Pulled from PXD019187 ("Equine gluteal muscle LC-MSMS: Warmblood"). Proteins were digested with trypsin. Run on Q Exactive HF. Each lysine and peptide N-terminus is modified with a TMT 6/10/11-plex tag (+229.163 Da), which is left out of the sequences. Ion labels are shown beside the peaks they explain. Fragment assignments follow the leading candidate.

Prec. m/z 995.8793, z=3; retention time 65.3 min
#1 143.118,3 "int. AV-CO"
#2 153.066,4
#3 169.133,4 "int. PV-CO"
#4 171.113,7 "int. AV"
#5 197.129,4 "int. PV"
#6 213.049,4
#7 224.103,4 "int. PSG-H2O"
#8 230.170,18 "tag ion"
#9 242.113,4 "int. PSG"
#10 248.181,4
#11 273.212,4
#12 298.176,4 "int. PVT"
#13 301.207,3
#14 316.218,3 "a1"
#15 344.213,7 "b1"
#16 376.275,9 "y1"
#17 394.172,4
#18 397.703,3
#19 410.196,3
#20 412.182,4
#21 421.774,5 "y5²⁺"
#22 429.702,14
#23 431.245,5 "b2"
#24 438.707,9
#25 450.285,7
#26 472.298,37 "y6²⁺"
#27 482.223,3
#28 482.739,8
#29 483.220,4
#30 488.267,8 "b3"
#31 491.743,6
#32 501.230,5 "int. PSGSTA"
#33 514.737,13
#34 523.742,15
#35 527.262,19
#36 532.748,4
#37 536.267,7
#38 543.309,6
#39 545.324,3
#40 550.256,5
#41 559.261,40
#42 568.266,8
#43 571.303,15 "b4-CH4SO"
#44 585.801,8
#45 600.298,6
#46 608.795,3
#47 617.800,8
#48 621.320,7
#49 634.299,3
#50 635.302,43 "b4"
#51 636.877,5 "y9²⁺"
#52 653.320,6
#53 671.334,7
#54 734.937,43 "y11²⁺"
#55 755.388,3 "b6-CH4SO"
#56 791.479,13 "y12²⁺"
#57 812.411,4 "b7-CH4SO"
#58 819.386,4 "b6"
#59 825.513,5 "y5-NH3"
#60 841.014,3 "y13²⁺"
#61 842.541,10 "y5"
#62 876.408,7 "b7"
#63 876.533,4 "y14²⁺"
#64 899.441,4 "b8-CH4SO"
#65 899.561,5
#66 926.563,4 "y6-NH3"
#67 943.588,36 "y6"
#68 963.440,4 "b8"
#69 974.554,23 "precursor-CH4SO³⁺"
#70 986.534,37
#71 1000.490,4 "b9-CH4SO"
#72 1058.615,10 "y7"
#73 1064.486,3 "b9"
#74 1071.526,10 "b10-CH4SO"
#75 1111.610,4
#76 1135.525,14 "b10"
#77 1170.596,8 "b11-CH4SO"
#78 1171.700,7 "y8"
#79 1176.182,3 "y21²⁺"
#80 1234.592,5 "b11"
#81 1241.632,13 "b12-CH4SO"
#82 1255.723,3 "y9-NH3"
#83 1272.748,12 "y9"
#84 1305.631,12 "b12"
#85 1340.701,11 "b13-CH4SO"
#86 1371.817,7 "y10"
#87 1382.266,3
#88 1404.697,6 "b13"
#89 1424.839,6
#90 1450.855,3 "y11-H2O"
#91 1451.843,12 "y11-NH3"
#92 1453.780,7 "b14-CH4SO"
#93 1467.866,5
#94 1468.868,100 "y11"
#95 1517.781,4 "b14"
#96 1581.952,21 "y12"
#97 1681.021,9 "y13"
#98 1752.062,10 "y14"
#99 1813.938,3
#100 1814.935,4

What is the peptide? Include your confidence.
1) NSGM(ox)PSGSTAVAVLPVTLDTPVNRK, high, 99%

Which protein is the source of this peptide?
Dihydropteridine reductase (QDPR, A0A9L0RIL5), residues 149 to 173.

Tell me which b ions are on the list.
b1, b2, b3, b4, b6, b7, b8, b9, b10, b11, b12, b13 and b14.